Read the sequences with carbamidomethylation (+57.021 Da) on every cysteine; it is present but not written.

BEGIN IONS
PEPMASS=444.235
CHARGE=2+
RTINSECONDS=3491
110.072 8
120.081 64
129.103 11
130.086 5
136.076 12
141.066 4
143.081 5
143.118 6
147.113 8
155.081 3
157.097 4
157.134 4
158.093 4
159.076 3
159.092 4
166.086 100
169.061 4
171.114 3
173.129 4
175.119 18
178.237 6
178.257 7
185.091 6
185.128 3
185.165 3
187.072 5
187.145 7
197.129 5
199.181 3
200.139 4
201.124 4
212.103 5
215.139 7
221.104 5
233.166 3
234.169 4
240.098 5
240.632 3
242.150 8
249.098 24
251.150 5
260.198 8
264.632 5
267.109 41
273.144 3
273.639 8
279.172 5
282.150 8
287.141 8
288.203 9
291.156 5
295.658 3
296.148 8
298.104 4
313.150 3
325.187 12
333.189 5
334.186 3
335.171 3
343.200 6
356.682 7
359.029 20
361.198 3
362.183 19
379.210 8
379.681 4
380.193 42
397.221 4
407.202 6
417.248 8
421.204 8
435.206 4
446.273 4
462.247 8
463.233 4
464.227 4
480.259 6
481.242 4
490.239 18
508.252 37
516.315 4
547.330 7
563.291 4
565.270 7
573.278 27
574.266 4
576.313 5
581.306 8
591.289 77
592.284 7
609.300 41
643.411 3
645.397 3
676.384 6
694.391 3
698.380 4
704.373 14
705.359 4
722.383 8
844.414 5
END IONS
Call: EHLQTLF - 95%
PTMs: none | Elemental formula: C41H62N10O12 | Calculated mass: 886.4549 Da | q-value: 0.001 | Neutral mass: 886.455 Da | Termini: one end was not made by the enzyme | Residues whose order the peaks leave open: E1-H2
Identified fragments: 110.072: imm. H, 120.081: imm. F, 166.086: y_1+, 187.145: int TL-CO, 197.129: int TL-H2O, 215.139: int TL, 242.150: int LQ, 249.098: b_2-H2O+, 251.150: int HL, 267.109: b_2+, 279.172: y_2+, 296.148: b_5-H2O++, 325.187: int LQT-H2O, 343.200: int LQT, 362.183: b_3-H2O+, 379.210: int HLQ, 380.193: b_3+, 480.259: a_4+, 490.239: b_4-H2O+, 508.252: b_4+, 581.306: a_5+, 591.289: b_5-H2O+, 609.300: b_5+, 694.391: a_6+, 704.373: b_6-H2O+, 705.359: b_6-NH3+, 722.383: b_6+

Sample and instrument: The sample originates from Moorella thermoacetica ATCC 39073. Recorded for this sample: strain: ATCC 39073. The proteins had been digested by trypsin. Run on Orbitrap Fusion Lumos, fragmented with HCD.